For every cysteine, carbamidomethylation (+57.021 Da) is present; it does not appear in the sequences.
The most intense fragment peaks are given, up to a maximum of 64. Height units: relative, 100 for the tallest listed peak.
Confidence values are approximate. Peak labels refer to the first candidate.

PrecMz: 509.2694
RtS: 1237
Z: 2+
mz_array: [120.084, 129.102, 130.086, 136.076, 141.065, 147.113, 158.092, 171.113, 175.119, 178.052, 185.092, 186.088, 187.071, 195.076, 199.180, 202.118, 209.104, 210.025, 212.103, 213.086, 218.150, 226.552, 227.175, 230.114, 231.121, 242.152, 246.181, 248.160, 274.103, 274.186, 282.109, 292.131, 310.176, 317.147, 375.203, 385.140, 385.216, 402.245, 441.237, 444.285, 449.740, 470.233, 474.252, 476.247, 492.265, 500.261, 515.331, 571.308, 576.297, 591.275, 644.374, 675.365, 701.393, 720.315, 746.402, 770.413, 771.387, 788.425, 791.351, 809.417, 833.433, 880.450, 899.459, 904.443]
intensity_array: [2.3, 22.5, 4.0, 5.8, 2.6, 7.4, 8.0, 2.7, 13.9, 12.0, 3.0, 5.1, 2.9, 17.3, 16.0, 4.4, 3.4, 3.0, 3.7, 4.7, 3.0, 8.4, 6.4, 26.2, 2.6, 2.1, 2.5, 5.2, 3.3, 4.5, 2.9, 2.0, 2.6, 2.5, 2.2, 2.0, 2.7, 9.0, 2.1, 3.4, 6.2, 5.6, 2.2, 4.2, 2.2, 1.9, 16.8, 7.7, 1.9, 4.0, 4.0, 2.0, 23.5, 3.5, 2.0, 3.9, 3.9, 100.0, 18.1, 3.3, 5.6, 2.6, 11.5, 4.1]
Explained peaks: y1 175.119, y2 274.186, y3 402.245, y4 515.331, y5 644.374, y6 701.393, y7 788.425, b2 230.114, b3 317.147, y1-NH3 158.092, y3-NH3 385.216, y7-H2O 770.413, y8-NH3 899.459, y8-H2O^2+ 449.740, b2-H2O 212.103, b2-NH3 213.086, a2 202.118, precursor-H2O^2+ 500.261, internal GE 187.071, internal IQ 242.152, internal SGE 274.103
Sequence: TQSGEIQVR, probability 0.99
Formula: C41H72N14O16
Calculated mass: 1016.5251 Da
Intensity explained: 53%
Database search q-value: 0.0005
From protein: Metal-dependent enzyme (Ferpe_0513, H9UAV8)
Protein positions: 25-33
Measured neutral mass: 1016.524 Da
Stretches of unproven order: T1-Q2
Further peaks fit a co-eluting peptide: LLAEDTGGNK [z=2] - y1 147.113, b2 227.175, y5 476.247, y6 591.275, y7 720.315, y8 791.351, y9 904.443

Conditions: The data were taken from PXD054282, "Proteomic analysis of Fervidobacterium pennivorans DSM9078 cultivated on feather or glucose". Sampled organism(s): Fervidobacterium pennivorans DSM 9078. Sample details: strain: DSM 9078; genome: CP003260. Proteins were digested with trypsin. Acquisition was done on Orbitrap Exploris 480.